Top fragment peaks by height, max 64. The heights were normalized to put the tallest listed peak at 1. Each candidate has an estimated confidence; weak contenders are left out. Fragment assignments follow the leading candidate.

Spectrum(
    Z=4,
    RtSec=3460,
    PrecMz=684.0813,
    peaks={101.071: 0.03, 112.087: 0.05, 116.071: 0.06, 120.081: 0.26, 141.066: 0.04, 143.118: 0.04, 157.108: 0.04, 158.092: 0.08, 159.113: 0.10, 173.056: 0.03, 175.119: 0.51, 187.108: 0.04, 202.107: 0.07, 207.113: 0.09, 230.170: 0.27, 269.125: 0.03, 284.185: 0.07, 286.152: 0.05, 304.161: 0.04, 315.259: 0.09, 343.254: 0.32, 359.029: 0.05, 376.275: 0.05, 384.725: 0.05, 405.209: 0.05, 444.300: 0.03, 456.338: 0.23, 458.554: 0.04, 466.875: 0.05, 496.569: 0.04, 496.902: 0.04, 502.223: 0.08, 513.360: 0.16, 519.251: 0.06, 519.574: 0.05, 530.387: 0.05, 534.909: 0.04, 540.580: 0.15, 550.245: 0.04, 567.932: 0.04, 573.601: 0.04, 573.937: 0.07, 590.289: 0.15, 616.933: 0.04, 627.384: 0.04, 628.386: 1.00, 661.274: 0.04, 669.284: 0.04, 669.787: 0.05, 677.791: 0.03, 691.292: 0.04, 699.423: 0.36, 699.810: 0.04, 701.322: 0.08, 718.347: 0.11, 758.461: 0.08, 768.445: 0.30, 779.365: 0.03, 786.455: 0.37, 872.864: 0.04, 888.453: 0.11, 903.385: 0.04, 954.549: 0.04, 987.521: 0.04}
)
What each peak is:
y1: 175.119
y2: 304.161
y3: 405.209
y4: 519.251
y5: 590.289
y6: 718.347
y8: 888.453
y9: 987.521
b1: 343.254
b2: 456.338
b3: 513.360
b4: 628.386
b5: 699.423
b6: 786.455
y1-H2O: 157.108
y1-NH3: 158.092
y2-H2O: 286.152
y4-NH3: 502.223
y6-NH3: 701.322
y15-NH3^2: 872.864
b6-H2O: 768.445
b8-H2O: 954.549
a1: 315.259
a6: 758.461
internal SV-CO: 159.113
internal GD: 173.056
internal SV: 187.108
immonium Q: 101.071
immonium R-NH3: 112.087
immonium F: 120.081
tag ion: 230.170
Sequence: (tmt)-LLGDASVSFTDNC(cam)VVGIQANTER, carrying a calcium ion in place of two protons (+37.947 Da) at an undetermined site - probable
Precursor neutral mass: 2732.296 Da

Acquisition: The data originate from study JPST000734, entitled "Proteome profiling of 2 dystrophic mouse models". In terms of species, the sample is from Mus musculus. Peptides were generated by digestion with trypsin. Which instrument and fragmentation? Q Exactive and HCD.